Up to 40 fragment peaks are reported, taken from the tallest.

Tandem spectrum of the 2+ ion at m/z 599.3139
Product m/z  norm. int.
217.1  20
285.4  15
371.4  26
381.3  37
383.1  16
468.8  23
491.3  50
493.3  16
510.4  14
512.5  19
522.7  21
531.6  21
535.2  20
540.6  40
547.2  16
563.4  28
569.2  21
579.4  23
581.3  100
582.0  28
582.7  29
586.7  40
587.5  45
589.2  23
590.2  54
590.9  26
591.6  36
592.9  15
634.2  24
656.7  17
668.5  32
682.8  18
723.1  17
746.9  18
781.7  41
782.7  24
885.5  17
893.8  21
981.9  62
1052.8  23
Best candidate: SESLLQFVM[+15.9949]K (confidence 0.90)
PTMs: oxidation on M9; Formula: C53H88N12O17S; Theoretical neutral mass: 1196.6111 Da; Mass error: +1.8 ppm; Share of listed intensity explained: 30%; Bond coverage: 4 of 9; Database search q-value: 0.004; Measured neutral mass: 1196.613 Da
Fragment matches:
m/z 217.1: b2
m/z 491.3: y8^2
m/z 512.5: b5-18
m/z 540.6: y4
m/z 590.2: precursor-18^2
m/z 668.5: y5
m/z 781.7: y6
m/z 782.7: y6 iso1
m/z 981.9: y8

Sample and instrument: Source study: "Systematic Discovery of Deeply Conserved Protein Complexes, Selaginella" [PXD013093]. Source species: Selaginella moellendorffii. Proteolysis: trypsin. Measured on Orbitrap Fusion Lumos. MS2 resolution: low (0.5 m/z tolerance).